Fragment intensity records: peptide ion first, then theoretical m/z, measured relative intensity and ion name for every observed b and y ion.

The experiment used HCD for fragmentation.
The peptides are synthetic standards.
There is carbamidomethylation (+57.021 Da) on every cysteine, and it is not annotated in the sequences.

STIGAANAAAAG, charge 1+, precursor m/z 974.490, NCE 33
```text
> 147.076 = 11% "y2"
> 189.087 = 17% "b2"
> 218.114 = 9% "y3"
> 289.151 = 9% "y4"
> 359.193 = 42% "b4"
> 430.230 = 47% "b5"
> 501.267 = 31% "b6"
> 615.310 = 28% "b7"
> 686.347 = 100% "b8"
> 757.384 = 31% "b9"
> 828.421 = 11% "b10"
```

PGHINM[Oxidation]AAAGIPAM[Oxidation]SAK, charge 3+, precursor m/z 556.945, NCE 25
```text
> 292.140 = 1% "b3"
> 310.657 = 41% "y6++"
> 333.655 = 10% "b6++"
> 367.199 = 2% "y7++"
> 369.174 = 27% "b7++"
> 404.692 = 24% "b8++"
> 440.211 = 12% "b9++"
> 468.721 = 36% "b10++"
> 523.254 = 2% "y5"
> 525.263 = 2% "b11++"
> 620.307 = 100% "y6"
> 666.303 = 2% "b6"
> 733.391 = 3% "y7"
> 737.340 = 4% "b7"
> 790.413 = 17% "y8"
> 808.377 = 7% "b8"
> 861.450 = 17% "y9"
> 879.414 = 5% "b9"
> 932.487 = 4% "y10"
> 936.436 = 48% "b10"
> 1049.520 = 10% "b11"
```

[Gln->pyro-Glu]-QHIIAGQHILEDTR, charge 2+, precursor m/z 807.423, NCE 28
```text
> 175.119 = 10% "y1"
> 249.098 = 66% "b2"
> 276.167 = 72% "y2"
> 362.182 = 100% "b3"
> 391.194 = 16% "y3"
> 475.266 = 60% "b4"
> 520.236 = 8% "y4"
> 534.775 = 4% "y9++"
> 546.303 = 28% "b5"
> 570.294 = 13% "y10++"
> 626.836 = 22% "y11++"
> 633.320 = 32% "y5"
> 683.378 = 14% "y12++"
> 731.383 = 10% "b7"
> 746.404 = 16% "y6"
> 868.442 = 16% "b8"
> 883.463 = 37% "y7"
> 981.526 = 15% "b9"
> 1011.522 = 38% "y8"
> 1068.543 = 69% "y9"
> 1094.611 = 7% "b10"
> 1139.580 = 83% "y10"
> 1223.653 = 6% "b11"
> 1252.664 = 28% "y11"
> 1338.680 = 25% "b12"
```

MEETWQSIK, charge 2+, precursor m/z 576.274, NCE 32
```text
> 147.113 = 19% "y1"
> 260.197 = 7% "y2"
> 261.090 = 60% "b2"
> 347.229 = 29% "y3"
> 381.711 = 2% "y6++"
> 390.133 = 9% "b3"
> 475.287 = 18% "y4"
> 491.181 = 2% "b4"
> 661.367 = 27% "y5"
> 762.414 = 45% "y6"
> 891.457 = 100% "y7"
> 1020.500 = 59% "y8"
```

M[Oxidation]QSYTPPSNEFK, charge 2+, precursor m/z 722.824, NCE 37
```text
> 147.113 = 7% "y1"
> 276.101 = 44% "b2"
> 294.181 = 14% "y2"
> 363.133 = 21% "b3"
> 409.706 = 4% "y7++"
> 423.224 = 3% "y3"
> 537.267 = 7% "y4"
> 624.299 = 7% "y5"
> 721.352 = 28% "y6"
> 818.404 = 100% "y7"
> 919.452 = 10% "y8"
> 1082.515 = 2% "y9"
> 1169.547 = 4% "y10"
```